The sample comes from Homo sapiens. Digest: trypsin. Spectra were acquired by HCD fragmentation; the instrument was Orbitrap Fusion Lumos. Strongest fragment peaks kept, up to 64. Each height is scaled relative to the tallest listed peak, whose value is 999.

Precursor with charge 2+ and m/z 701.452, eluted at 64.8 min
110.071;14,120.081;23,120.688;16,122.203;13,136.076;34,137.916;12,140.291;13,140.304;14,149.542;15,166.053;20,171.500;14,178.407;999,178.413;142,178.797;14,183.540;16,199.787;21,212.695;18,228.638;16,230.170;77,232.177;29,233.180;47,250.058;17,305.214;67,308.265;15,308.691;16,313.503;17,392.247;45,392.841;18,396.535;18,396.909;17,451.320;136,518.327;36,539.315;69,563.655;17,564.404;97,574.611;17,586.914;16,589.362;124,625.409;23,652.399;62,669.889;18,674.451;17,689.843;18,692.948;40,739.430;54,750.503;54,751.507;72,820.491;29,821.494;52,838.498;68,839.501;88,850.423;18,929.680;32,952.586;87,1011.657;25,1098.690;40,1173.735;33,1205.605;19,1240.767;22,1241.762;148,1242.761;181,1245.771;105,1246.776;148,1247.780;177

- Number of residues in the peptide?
  Number of residues: 7.

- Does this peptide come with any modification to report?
  Yes - a TMTpro tag on the N-terminus and a TMTpro tag on K7.

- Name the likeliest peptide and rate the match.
  [+304.2071]-SFISVIK[+304.2071]
Assignment confidence: 99%

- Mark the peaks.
  451.320: y1 | 564.404: y2 | 539.315: b2 | 838.498: b5 | 305.214: tag ion | 652.399: b3 | 750.503: y4 | 739.430: b4 | 392.247: b1 | 820.491: b5-H2O | 120.081: imm F

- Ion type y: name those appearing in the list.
  y1, y2 and y4.

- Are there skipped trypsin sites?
  Zero.

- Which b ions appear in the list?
  b1, b2, b3, b4 and b5.